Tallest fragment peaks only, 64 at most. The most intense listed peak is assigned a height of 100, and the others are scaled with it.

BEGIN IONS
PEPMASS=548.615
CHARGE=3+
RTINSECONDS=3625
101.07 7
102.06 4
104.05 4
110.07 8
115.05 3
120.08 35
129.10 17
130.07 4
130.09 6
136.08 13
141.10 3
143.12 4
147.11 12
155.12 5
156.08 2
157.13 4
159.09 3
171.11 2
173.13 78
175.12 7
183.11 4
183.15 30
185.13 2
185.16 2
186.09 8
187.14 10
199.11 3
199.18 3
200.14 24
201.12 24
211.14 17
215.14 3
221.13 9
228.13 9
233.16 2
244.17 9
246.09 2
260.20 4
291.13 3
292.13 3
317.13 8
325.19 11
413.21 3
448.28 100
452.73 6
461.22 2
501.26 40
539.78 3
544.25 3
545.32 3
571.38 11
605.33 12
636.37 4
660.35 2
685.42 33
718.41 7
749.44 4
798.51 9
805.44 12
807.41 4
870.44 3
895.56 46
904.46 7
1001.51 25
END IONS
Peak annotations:
501.26 y7^2+
120.08 immonium F
1001.51 y7
200.14 a2
228.13 b2
317.13 internal-ANM
101.07 immonium Q
175.12 y1
904.46 y6
452.73 y6^2+
104.05 immonium M
807.41 y5
544.25 b5
413.21 b4
545.32 y3
Assignment: NIANMVPPFDQK[GG]R [99%]
Formula: C71H114N22O21S; Share of listed intensity explained: 25%

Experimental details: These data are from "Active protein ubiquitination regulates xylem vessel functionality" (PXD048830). Sample source (organism): Arabidopsis thaliana. Sample details: material: seedling; treatment: dexamethasone (DEX); dose: 10 uM; time: 6 h; medium: Murashige and Skoog medium; extract: ubiquitin remnant (K-ε-GG) peptide immunoprecipitation. Proteolysis: trypsin. How were the spectra acquired? On Q Exactive Plus, using HCD.